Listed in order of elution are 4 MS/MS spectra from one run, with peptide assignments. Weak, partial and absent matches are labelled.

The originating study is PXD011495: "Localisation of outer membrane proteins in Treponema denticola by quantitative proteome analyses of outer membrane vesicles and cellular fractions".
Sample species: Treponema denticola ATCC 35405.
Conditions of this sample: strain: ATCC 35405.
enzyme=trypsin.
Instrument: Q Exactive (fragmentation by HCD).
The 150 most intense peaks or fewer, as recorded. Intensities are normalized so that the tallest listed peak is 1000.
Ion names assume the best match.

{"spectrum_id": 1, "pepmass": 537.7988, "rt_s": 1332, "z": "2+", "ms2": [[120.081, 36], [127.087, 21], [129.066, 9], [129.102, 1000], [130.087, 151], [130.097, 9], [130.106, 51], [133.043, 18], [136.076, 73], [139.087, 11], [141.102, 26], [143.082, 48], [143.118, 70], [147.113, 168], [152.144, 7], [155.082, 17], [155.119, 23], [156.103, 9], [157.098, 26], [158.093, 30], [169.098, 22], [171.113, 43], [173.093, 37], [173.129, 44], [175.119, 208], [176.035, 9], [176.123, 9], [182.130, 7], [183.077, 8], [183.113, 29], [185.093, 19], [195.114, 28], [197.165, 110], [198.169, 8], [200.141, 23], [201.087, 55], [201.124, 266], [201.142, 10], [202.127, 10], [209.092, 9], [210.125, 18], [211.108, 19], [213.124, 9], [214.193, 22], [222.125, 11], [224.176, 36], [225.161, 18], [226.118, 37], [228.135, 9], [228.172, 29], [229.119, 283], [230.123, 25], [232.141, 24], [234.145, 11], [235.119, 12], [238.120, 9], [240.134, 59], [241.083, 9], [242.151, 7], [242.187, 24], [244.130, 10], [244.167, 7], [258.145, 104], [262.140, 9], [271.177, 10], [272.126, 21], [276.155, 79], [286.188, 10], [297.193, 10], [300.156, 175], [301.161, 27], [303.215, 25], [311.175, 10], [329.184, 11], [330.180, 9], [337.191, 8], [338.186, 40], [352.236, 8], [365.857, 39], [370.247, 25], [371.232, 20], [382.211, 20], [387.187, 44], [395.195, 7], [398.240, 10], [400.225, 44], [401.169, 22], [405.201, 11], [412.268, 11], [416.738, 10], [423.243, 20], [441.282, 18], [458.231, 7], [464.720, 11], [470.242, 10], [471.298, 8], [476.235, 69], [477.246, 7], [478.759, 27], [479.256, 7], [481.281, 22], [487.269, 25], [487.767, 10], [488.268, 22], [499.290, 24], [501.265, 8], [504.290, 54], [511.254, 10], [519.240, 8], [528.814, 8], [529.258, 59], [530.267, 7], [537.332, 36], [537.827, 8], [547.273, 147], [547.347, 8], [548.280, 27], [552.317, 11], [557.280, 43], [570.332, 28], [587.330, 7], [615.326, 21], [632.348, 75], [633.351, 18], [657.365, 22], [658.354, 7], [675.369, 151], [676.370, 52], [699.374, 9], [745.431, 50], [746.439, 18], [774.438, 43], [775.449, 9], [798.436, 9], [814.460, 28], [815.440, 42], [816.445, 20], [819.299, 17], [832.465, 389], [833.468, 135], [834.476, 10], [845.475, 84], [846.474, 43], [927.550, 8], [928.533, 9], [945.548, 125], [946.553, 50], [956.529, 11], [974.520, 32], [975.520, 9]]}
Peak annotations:
129.10 y_1-H2O
229.12 b_2
201.12 a_2
300.16 b_3
147.11 y_1
675.37 y_6
130.09 y_1-NH3
547.27 y_5
258.15 y_2-H2O
845.48 y_8
276.16 y_2
476.24 y_4
529.26 y_5-H2O
676.37 y_6 iso1
130.11 y_1-H2O iso1
387.19 y_3-H2O
846.47 y_8 iso1
774.44 y_7
338.19 y_6^2+
974.52 y_9
548.28 y_5 iso1
301.16 b_3 iso1
478.76 y_9-H2O^2+
370.25 internal AVKA
230.12 b_2 iso1
401.17 internal AAEE
272.13 internal AAE
423.24 y_8^2+
211.11 b_2-H2O
329.18 y_6-H2O^2+
405.20 y_3
271.18 internal KAA
202.13 a_2 iso1
798.44 b_8
975.52 y_9 iso1
530.27 y_5-H2O iso1
479.26 y_9-H2O^2+ iso1
Candidates, best first: {"VEAVKAAEEK via the M+1 peak": 0.99}
Cleavages seen: 9 of 9 | Protein match: Lipoprotein, putative (TDE_1584, Q73MC5) | Species: Treponema denticola | Order not fixed by the main ion series: none

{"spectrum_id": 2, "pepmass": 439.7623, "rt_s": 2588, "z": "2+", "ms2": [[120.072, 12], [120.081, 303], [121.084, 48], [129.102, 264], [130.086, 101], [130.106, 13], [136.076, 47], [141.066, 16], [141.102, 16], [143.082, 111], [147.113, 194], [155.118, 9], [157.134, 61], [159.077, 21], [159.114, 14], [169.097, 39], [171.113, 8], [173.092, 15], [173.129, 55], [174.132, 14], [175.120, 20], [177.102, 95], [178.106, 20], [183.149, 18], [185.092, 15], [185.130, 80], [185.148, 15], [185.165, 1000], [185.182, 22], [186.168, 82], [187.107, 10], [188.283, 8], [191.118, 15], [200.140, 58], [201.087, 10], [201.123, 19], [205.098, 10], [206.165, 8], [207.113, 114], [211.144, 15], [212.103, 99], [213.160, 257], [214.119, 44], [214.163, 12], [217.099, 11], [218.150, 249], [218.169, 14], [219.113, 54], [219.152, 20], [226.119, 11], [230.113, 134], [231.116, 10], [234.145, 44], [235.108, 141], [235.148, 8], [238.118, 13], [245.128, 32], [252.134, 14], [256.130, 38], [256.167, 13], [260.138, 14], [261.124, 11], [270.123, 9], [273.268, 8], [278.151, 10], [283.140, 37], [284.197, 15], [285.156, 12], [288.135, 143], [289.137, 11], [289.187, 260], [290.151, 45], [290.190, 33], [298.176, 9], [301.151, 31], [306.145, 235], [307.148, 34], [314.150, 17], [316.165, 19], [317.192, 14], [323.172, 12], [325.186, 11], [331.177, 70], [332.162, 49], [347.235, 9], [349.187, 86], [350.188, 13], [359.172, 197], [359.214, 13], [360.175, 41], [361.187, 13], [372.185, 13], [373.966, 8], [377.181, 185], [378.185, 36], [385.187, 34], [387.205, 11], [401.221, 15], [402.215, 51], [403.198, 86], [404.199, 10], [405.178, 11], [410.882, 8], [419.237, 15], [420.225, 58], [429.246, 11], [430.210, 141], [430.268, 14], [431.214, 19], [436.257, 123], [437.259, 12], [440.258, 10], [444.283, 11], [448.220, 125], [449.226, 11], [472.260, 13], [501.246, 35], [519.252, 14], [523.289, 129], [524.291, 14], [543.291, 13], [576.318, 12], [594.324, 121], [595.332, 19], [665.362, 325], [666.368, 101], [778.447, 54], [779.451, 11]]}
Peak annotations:
185.17 a_2
665.36 y_7
120.08 imm. F
129.10 y_1-H2O
289.19 y_3
213.16 b_2
218.15 y_2
306.15 internal ASF
147.11 y_1
377.18 internal AASF
288.14 internal ASF-H2O
235.11 internal SF
230.11 internal AAS
523.29 y_5
436.26 y_4
594.32 y_6
207.11 internal SF-CO
143.08 internal AA
130.09 y_1-NH3
666.37 y_7 iso1
212.10 internal AAS-H2O
186.17 a_2 iso1
185.13 internal LA
157.13 internal LA-CO
200.14 y_2-H2O
778.45 y_8
219.11 internal FA
121.08 imm. F iso1
290.15 internal FAA
378.19 internal AASF iso1
307.15 internal ASF iso1
290.19 y_3 iso1
159.08 internal AS
219.15 y_2 iso1
201.12 y_2-NH3
595.33 y_6 iso1
141.07 internal AS-H2O
284.20 b_3
191.12 internal FA-CO
524.29 y_5 iso1
130.11 y_1-H2O iso1
256.17 internal LAA
214.16 b_2 iso1
576.32 y_6-H2O
437.26 y_4 iso1
217.10 internal SF-H2O
289.14 internal ASF-H2O iso1
779.45 y_8 iso1
231.12 internal AAS iso1
Candidates, best first: {"VLAASFAAK via the M+1 peak": 0.99}
Cleavages seen: 8 of 8 | Protein match: VWFA domain-containing protein (TDE_2694, Q73J82) | Species: Treponema denticola | Order not fixed by the main ion series: none

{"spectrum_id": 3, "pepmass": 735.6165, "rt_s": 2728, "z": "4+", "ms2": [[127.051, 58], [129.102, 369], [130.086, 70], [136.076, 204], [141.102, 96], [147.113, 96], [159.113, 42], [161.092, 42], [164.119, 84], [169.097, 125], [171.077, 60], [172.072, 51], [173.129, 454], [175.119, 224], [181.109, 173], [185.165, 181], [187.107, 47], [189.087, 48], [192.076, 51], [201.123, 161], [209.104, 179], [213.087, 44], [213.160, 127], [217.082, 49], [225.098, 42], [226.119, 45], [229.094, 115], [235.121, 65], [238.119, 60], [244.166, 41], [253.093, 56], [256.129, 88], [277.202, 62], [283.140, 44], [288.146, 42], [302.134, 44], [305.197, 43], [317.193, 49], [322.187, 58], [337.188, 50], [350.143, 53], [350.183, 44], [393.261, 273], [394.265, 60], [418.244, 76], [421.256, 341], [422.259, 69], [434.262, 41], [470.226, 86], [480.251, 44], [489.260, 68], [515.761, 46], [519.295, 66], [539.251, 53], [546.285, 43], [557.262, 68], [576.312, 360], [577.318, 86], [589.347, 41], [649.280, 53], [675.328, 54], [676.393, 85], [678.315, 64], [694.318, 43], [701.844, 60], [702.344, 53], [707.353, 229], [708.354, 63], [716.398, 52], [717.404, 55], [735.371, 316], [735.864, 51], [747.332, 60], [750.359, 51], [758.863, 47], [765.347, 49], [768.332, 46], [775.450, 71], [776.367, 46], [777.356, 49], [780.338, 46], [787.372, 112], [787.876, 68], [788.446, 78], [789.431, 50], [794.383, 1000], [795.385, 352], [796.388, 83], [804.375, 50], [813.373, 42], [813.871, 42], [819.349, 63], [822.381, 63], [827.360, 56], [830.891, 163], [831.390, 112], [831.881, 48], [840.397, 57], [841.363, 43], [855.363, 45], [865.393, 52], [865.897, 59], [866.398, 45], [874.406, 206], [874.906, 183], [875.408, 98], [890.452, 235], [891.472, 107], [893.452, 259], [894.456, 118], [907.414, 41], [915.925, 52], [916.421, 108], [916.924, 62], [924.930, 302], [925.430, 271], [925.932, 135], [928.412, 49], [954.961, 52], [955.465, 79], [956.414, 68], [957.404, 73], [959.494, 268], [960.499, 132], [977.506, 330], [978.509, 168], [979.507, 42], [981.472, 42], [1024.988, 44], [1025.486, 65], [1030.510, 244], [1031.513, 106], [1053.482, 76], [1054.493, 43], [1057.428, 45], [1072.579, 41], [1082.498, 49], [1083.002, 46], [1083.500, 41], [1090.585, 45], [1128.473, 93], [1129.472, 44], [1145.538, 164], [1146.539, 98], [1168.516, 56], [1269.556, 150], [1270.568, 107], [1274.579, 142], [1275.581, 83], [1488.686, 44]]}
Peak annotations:
794.38 y_8
173.13 internal SI-CO
576.31 y_6
795.39 y_8 iso1
421.26 b_4
977.51 b_10
924.93 y_18^2+
393.26 a_4
925.43 y_18^2+ iso1
959.49 b_10-H2O
893.45 y_9
1030.51 y_10
707.35 y_7
175.12 y_1
874.41 y_17^2+
874.91 y_17^2+ iso1
185.17 a_2
209.10 internal AH
181.11 internal AH-CO
978.51 b_10 iso1
1145.54 y_11
830.89 y_16^2+
201.12 internal SI
1274.58 y_12
925.93 y_18^2+ iso2
960.50 b_10-H2O iso1
213.16 b_2
169.10 internal PA
894.46 y_9 iso1
787.37 y_15^2+
831.39 y_16^2+ iso1
916.42 y_18-NH3^2+
1031.51 y_10 iso1
1146.54 y_11 iso1
875.41 y_17^2+ iso2
141.10 internal PA-CO
256.13 internal PAS
470.23 internal PASVD
577.32 y_6 iso1
1275.58 y_12 iso1
796.39 y_8 iso2
955.47 b_19^2+ iso1
418.24 y_4
775.45 b_8
422.26 b_4 iso1
787.88 y_15^2+ iso1
489.26 b_10^2+
235.12 internal HP
1025.49 y_20^2+ iso1
708.35 y_7 iso1
822.38 y_16-NH3^2+
916.92 y_18-NH3^2+ iso1
394.27 a_4 iso1
701.84 y_13^2+
238.12 internal PAS-H2O
171.08 internal TS-H2O
865.90 y_17-H2O^2+ iso1
322.19 internal LAH
253.09 internal DH
702.34 y_13^2+ iso1
954.96 b_19^2+
865.39 y_17-H2O^2+
915.93 y_18-H2O^2+
172.07 internal GN
777.36 y_8-NH3
317.19 y_3
1082.50 y_21^2+
189.09 internal TS
758.86 y_14^2+
187.11 internal SV
515.76 y_10^2+
776.37 y_8-H2O
1083.00 y_21^2+ iso1
1090.59 b_11
866.40 y_17-H2O^2+ iso2
1024.99 y_20^2+
302.13 internal SVD
480.25 b_10-H2O^2+
159.11 internal SV-CO
981.47 y_19^2+
161.09 internal TS-CO
225.10 internal DH-CO
979.51 b_10 iso2
1083.50 y_21^2+ iso2
1072.58 b_11-H2O
589.35 b_6
Candidates, best first: {"VLAHPASVDSITSSGNKEDHVSMGTTAAR via the M+1 peak": 0.99}
Cleavages seen: 22 of 28 | Protein match: Histidine ammonia-lyase (hutH, Q73Q56) | Species: Treponema denticola | Order not fixed by the main ion series: V1-L2, A3-H4, P5-A6, S7-V8, G24-T25

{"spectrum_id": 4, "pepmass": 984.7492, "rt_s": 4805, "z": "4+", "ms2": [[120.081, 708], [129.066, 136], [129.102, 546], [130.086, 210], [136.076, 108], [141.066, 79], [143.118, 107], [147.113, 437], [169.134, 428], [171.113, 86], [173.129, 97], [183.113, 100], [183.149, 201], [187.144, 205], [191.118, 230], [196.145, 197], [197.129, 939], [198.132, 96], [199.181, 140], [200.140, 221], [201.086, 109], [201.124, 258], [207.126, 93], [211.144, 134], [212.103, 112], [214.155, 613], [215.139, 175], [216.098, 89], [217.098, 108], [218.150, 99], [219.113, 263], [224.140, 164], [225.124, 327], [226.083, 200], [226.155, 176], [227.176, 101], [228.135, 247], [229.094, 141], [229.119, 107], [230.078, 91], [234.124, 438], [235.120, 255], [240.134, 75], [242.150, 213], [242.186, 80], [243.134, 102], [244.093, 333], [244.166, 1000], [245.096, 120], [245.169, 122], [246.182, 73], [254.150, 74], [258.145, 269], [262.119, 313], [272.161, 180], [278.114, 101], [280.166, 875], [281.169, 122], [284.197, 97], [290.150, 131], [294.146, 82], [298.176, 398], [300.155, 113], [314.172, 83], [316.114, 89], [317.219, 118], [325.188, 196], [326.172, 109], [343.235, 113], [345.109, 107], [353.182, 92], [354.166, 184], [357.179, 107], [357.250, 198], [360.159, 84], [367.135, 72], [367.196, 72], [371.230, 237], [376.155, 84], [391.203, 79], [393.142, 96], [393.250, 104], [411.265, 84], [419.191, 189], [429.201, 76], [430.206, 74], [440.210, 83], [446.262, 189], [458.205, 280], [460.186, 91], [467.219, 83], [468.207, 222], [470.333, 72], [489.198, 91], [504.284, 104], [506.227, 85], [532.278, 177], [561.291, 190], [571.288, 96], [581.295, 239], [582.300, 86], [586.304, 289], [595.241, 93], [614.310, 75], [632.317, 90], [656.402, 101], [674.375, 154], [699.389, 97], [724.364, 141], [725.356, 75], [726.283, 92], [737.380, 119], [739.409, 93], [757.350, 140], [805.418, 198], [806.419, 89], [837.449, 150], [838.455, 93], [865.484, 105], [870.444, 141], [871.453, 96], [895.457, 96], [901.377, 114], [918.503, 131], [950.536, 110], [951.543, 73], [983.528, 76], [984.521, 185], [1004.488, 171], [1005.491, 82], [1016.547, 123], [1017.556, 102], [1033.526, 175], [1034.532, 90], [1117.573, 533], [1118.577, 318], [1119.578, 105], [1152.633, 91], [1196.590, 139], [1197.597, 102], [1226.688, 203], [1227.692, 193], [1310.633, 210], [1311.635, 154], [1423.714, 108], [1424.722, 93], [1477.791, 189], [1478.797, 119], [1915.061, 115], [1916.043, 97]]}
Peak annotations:
120.08 imm. F
129.10 y_1-H2O
234.12 a_2
147.11 y_1
262.12 b_2
201.12 y_2-NH3
200.14 y_2-H2O
130.09 y_1-NH3
1477.79 y_13
737.38 y_6
1478.80 y_13 iso1
1915.06 y_17
136.08 imm. Y
865.48 y_7
218.15 y_2
1152.63 y_10
Candidates, best first: {"NFNN[+0.9840]TLDDNIEVFFSIHPNILPLDSSLKENYLAK": 0.25, "NFN[+0.9840]NTLDDNIEVFFSIHPNILPLDSSLKENYLAK": 0.15, "NFNNTLDDN[+0.9840]IEVFFSIHPNILPLDSSLKENYLAK": 0.15}